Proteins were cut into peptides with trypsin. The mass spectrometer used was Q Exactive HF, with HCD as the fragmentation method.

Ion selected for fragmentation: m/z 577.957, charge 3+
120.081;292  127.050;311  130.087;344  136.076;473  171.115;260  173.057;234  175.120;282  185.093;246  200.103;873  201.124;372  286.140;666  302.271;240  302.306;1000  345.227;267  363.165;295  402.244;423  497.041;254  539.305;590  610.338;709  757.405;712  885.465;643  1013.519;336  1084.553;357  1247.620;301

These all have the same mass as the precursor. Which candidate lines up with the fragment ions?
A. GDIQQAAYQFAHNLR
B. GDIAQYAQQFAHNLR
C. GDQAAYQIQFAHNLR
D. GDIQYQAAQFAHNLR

Select B (GDIAQYAQQFAHNLR).

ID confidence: 0.99
Fragment ions:
* 200.103 = int AQ
* 757.405 = y6
* 610.338 = y5
* 286.140 = b3
* 885.465 = y7
* 539.305 = y4
* 136.076 = Y immonium
* 402.244 = y3
* 1084.553 = y9
* 1013.519 = y8
* 1247.620 = y10
* 363.165 = int AQY
* 120.081 = F immonium
* 175.120 = y1
* 173.057 = b2